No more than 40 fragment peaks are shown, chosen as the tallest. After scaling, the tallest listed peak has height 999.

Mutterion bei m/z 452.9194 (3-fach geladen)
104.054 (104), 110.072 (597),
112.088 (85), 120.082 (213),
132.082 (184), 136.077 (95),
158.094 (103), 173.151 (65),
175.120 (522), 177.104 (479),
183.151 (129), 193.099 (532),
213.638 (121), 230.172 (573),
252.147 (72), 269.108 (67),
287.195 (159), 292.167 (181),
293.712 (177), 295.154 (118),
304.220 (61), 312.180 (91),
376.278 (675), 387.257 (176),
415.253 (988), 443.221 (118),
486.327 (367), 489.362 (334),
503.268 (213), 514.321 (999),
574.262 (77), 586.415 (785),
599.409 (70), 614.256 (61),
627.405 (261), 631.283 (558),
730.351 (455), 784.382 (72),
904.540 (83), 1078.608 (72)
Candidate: (+229.16)-GQVIVGMMHR
ID confidence: high
Alternative assignments: -
Modifications: a TMT 6/10/11-plex tag on the N-terminus; Elemental formula: C55[13C]4H102N17[15N]O14S2; Monoisotopic mass: 1355.7369 Da; Intensity explained: 59%; Bond coverage: 9 of 9; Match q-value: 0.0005; Measured neutral mass: 1355.736 Da
Ion assignments:
104.054  M immonium
110.072  H immonium
112.088  R-NH3 immonium
158.094  y1-NH3
175.120  y1
230.172  tag ion
269.108  int(MH)
287.195  b1
295.154  y2-NH3
312.180  y2
387.257  a2
415.253  b2
443.221  y3
486.327  a3
514.321  b3
574.262  y4
599.409  a4
614.256  y5-NH3
627.405  b4
631.283  y5
730.351  y6

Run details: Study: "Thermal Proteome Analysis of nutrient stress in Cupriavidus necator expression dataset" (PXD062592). The sample comes from Cupriavidus necator H16. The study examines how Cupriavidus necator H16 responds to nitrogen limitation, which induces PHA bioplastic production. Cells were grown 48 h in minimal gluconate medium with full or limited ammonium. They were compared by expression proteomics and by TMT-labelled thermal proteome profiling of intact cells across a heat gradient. Experimental condition: strain: H16; material: cells. Protease for the digest: trypsin. Data acquired on Q Exactive. Fragment m/z values are singly charged equivalents where a charge could be assigned, and as recorded otherwise.